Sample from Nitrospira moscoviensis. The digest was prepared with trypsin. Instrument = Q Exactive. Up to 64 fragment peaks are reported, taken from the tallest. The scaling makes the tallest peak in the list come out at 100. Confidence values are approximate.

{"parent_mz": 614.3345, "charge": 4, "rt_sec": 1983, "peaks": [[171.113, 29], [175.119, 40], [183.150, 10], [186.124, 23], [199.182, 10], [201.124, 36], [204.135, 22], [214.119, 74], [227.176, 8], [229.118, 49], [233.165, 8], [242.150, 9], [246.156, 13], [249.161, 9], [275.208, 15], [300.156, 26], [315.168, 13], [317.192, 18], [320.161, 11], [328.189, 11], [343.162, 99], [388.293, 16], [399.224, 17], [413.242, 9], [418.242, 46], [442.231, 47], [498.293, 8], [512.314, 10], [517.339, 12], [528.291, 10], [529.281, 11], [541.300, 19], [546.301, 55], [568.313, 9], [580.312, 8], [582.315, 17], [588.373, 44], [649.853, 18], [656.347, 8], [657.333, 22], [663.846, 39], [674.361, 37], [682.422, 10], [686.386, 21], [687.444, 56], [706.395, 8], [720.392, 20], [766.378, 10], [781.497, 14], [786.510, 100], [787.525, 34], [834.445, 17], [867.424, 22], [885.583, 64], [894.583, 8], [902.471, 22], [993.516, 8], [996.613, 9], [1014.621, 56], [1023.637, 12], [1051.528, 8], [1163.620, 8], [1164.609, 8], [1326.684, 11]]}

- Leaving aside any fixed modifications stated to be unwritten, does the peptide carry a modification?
  Yes, deamidation on N8.

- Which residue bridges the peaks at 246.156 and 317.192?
  A residue mass of 71.037, that of alanine (A), matches the observed gap of 71.036.

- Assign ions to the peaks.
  {"175.119": "y1", "186.124": "b3-H2O^2+", "246.156": "y2", "317.192": "y3", "418.242": "y4", "528.291": "y5-H2O", "546.301": "y5", "582.315": "b10^2+", "656.347": "y6-H2O", "657.333": "y6-NH3", "663.846": "b11^2+", "674.361": "y6", "720.392": "b12^2+", "834.445": "b14^2+", "902.471": "y8", "993.516": "b8", "1163.620": "b10", "1326.684": "b11"}

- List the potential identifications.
  KFLFGERN[Deamidated]GIYIIDLQQTAAR
How sure: 0.90

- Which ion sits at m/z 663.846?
  m/z 663.846 corresponds to b11^2+, i.e. the first 11 residues (KFLFGERNGIY), charge 2+.